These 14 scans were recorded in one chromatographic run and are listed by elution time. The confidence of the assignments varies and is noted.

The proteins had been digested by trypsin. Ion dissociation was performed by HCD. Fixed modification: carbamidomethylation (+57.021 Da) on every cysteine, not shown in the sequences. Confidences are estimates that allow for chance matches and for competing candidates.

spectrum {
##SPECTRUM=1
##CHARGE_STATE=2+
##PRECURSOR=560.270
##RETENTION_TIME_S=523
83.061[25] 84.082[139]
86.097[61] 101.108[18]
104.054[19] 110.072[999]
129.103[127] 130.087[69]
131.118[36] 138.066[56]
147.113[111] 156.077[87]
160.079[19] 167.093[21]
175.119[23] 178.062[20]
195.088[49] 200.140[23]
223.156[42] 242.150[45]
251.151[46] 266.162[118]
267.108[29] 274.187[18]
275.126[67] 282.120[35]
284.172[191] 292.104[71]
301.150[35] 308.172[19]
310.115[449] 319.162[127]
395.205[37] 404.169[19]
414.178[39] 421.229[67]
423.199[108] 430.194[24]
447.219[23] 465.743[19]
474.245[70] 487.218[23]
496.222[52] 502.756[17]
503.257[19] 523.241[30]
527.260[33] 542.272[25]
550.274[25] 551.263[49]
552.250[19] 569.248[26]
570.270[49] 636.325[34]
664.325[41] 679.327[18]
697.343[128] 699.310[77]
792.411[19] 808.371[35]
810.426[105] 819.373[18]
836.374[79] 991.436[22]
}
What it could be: unknown

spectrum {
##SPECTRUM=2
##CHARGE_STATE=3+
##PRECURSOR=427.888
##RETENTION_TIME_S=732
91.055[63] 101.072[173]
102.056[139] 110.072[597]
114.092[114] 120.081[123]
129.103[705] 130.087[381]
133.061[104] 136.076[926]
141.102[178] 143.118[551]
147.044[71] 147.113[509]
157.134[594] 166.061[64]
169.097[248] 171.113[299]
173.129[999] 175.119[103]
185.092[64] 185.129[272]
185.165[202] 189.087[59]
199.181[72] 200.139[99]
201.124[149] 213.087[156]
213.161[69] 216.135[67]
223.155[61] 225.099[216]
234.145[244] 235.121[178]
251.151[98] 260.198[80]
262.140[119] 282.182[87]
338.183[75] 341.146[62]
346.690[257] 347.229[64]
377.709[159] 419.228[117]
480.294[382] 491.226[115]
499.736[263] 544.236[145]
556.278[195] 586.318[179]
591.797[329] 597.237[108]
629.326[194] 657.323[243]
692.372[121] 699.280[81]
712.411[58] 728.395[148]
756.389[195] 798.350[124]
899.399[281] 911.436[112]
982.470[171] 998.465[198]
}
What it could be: no reliable match

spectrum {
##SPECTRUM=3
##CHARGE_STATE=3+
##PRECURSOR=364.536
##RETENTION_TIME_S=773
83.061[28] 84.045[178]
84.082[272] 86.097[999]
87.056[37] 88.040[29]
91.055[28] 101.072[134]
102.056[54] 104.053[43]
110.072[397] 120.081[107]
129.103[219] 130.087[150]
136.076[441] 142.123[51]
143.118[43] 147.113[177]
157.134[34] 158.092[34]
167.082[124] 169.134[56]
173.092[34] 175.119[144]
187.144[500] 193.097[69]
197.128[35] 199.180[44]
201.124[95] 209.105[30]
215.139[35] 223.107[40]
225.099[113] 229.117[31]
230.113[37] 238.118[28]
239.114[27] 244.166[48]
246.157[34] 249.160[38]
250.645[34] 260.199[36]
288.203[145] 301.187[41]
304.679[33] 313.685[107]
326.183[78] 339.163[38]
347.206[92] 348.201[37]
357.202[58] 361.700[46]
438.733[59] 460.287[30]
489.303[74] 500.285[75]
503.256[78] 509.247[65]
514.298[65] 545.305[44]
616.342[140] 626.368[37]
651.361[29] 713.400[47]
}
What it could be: no confident match

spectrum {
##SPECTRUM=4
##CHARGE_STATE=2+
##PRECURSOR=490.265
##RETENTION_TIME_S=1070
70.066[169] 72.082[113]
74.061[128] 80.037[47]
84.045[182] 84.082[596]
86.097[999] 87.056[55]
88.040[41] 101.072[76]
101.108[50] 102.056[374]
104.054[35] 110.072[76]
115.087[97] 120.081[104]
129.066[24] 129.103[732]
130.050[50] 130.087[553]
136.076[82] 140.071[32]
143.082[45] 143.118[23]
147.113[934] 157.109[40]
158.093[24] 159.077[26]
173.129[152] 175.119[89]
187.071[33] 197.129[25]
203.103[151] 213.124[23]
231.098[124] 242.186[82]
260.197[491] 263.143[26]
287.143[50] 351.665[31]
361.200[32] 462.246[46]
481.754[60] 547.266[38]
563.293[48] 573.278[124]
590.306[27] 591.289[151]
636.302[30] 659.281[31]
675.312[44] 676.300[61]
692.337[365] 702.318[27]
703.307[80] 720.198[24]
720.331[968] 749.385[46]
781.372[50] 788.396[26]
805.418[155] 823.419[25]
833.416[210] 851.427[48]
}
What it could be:
1. RGFETELK (confidence 0.75)
Marked peaks:
86.097 Imm-L/I
720.331 b(6)
147.113 y(1)
129.103 y(1)-H2O
84.082 Imm-K-NH3
130.087 y(1)-NH3
260.197 y(2)
102.056 Imm-E
692.337 a(6)
833.416 b(7)
84.045 Imm-E-H2O
805.418 a(7)
591.289 b(5)
203.103 internal ET-CO
74.061 Imm-T
573.278 b(5)-H2O
231.098 internal ET
120.081 Imm-F
242.186 y(2)-H2O
703.307 b(6)-NH3
481.754 prec-NH3^2
101.108 Imm-K
287.143 b(5)-H2O^2
563.293 a(5)
361.200 b(3)
351.665 b(6)-H2O^2
702.318 b(6)-H2O
823.419 y(7)

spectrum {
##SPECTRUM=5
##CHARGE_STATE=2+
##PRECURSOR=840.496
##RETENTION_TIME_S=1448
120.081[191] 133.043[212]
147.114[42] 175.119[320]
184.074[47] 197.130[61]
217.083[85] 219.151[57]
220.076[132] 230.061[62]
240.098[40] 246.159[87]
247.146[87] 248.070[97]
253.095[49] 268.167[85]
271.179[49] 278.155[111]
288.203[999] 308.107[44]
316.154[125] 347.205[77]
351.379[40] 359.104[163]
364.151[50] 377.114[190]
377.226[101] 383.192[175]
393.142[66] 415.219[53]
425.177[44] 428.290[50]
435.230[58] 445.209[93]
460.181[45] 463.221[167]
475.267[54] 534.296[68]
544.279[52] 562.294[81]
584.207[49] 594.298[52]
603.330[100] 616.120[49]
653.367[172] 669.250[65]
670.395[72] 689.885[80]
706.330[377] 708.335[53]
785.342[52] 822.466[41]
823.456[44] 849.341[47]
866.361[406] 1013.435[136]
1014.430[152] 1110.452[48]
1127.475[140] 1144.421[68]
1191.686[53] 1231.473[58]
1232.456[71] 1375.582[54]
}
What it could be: unassigned

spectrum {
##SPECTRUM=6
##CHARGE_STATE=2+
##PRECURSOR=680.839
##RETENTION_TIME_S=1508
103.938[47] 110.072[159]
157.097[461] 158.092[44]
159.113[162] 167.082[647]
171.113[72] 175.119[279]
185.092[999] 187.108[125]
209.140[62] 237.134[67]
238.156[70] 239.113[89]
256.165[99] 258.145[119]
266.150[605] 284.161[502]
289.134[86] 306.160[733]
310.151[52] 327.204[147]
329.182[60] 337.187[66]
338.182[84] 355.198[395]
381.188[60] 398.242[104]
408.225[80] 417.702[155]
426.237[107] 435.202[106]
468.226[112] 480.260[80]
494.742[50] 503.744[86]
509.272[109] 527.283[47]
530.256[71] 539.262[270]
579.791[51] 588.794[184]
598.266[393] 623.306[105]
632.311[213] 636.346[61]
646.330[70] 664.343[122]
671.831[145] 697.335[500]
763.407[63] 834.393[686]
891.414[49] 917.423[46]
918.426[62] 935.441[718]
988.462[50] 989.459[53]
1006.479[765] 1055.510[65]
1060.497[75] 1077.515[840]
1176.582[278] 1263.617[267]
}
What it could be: unidentified

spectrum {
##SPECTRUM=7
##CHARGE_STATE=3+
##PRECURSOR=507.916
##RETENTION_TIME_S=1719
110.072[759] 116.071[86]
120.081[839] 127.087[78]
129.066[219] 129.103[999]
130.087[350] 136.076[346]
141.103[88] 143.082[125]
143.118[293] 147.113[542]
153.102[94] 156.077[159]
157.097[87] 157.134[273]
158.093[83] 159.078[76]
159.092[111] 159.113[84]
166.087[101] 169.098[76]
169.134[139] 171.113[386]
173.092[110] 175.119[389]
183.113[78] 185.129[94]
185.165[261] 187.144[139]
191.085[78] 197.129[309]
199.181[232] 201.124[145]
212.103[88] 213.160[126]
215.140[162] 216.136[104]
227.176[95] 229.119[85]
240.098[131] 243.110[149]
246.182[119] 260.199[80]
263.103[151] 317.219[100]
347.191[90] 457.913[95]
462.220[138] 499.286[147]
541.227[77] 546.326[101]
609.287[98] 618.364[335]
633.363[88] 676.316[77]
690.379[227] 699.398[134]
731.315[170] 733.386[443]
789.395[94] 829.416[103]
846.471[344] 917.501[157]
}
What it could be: none found

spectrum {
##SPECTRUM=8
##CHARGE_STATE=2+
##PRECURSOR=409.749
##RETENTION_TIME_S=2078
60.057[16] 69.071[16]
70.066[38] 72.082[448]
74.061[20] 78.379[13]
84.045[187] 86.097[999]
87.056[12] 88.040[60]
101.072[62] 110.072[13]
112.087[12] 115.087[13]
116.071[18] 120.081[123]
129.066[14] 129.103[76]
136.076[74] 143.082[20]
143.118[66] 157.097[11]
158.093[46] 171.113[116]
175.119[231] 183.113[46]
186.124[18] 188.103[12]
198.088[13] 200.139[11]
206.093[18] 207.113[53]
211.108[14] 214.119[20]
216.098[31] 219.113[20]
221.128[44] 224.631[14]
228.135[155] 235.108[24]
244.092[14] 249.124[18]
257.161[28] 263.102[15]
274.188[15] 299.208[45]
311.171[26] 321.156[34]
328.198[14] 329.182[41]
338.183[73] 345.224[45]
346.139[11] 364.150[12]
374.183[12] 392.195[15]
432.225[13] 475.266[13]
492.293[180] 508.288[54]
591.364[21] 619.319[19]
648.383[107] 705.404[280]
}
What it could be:
1. LGGVFAVR (confidence 0.90)
Marked peaks:
86.097 Imm-L/I
72.082 Imm-V
705.404 y(7)
175.119 y(1)
492.293 y(4)
228.135 b(3)
120.081 Imm-F
171.113 b(2)
648.383 y(6)
129.103 internal GV-CO
143.118 a(2)
158.093 y(1)-NH3
345.224 y(3)
257.161 y(2)-NH3
591.364 y(5)
219.113 internal FA
214.119 internal GGV
274.188 y(2)
328.198 y(3)-NH3
475.266 y(4)-NH3
112.087 Imm-R-NH3
200.139 a(3)
157.097 internal GV

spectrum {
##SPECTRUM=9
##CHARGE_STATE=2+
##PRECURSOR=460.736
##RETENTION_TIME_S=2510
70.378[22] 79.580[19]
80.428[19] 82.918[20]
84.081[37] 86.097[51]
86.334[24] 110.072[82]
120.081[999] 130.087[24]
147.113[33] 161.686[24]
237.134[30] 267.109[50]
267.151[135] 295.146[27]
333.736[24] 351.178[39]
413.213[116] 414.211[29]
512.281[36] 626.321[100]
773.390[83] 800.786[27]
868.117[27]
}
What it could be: unassigned

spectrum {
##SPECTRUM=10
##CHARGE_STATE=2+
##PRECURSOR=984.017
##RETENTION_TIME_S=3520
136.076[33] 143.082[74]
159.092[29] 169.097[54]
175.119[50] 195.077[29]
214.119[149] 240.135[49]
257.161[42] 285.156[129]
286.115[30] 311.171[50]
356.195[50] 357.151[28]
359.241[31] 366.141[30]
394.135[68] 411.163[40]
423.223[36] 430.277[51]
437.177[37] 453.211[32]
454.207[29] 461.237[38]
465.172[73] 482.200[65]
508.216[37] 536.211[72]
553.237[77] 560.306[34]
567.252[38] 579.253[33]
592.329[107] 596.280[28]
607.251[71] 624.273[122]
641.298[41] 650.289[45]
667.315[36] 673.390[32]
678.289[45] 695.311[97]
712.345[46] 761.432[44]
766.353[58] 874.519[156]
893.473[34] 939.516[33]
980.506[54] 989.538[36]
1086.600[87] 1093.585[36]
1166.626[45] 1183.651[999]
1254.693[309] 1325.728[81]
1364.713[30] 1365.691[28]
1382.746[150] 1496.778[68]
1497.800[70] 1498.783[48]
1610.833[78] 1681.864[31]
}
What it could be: unassigned
Seems to contain ions of: AAAAANNGAAPPDLSLMALAR (2+), giving b(2) 143.082, y(1) 175.119, b(3) 214.119, b(4) 285.156, b(5) 356.195, y(3) 359.241, y(4) 430.277, b(8) 641.298, y(7) 761.432, y(8) 874.519, y(9) 989.538, y(10) 1086.600, y(11) 1183.651, y(12) 1254.693, y(13) 1325.728, y(14) 1382.746, y(16) 1610.833, y(17) 1681.864

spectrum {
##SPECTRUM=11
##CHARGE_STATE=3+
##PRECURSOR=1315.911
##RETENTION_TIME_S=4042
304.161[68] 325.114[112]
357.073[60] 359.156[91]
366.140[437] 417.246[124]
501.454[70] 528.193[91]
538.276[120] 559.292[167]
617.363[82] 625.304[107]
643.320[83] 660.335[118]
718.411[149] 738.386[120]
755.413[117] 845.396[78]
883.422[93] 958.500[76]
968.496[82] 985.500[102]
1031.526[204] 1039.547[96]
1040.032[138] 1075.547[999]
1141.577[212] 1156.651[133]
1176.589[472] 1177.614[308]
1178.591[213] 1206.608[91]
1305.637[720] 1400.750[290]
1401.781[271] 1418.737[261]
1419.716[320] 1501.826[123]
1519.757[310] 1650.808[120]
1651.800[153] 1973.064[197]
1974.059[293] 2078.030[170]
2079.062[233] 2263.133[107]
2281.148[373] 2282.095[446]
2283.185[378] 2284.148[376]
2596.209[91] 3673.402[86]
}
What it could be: no reliable match

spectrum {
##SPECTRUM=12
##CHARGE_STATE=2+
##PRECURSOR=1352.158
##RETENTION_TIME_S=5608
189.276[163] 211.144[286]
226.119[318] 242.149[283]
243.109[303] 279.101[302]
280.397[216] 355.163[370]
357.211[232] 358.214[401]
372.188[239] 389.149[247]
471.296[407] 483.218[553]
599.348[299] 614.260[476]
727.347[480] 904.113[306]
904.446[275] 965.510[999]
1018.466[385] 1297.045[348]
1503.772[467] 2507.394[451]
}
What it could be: no peptide assigned

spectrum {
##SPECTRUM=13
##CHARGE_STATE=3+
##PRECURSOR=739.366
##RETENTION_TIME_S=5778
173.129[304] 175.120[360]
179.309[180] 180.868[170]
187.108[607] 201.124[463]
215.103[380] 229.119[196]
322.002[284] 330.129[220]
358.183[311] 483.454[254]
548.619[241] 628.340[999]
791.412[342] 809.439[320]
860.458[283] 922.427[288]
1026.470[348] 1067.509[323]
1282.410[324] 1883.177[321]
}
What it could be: none found

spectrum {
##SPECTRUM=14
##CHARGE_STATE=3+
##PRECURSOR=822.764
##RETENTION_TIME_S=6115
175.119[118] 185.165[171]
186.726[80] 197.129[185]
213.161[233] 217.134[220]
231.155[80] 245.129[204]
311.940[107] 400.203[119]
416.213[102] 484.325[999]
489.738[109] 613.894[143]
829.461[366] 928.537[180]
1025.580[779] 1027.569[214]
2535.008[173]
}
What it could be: unidentified